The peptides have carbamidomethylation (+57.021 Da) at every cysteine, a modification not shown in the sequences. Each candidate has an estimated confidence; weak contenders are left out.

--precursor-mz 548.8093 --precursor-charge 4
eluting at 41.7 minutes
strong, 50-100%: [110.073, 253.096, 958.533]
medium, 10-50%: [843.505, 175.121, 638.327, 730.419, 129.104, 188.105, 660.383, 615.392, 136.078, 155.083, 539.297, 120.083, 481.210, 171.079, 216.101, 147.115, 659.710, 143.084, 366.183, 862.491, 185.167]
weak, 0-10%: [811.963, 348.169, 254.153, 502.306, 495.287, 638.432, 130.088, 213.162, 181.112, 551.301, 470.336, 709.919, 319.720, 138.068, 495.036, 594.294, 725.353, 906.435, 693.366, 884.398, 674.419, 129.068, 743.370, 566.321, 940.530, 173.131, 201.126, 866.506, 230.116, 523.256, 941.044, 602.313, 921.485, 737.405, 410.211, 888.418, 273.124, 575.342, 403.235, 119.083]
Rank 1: NTPGVTGFVGSHGAGSKPAPLLK
Estimated confidence: fairly confident, 90%
Formula: C98H158N28O29; Theoretical neutral mass: 2191.1750 Da; Precursor mass error: +15.1 ppm; Matched intensity: 36%
Fragment matches: 110.073 (H immonium), 129.104 (y1-18), 188.105 (a2), 660.383 (y14(2+)), 120.083 (F immonium), 216.101 (b2), 147.115 (y1), 659.710 (y21(3+)), 862.491 (y18(2+)), 811.963 (y17(2+)), 254.153 (int PGV), 495.287 (y21(4+) isotope), 638.432 (y6), 130.088 (y1-17), 470.336 (y4), 709.919 (y15(2+)), 319.720 (y6(2+)), 495.036 (y21(4+)), 940.530 (y20(2+)), 273.124 (int GAGS)

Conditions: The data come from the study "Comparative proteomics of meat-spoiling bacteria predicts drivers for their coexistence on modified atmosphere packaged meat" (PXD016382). Experimental condition: material: bacterial cells; medium: meat simulation medium; time: exponential growth phase. The digesting enzyme was trypsin. Acquired on Q Exactive HF-X with HCD.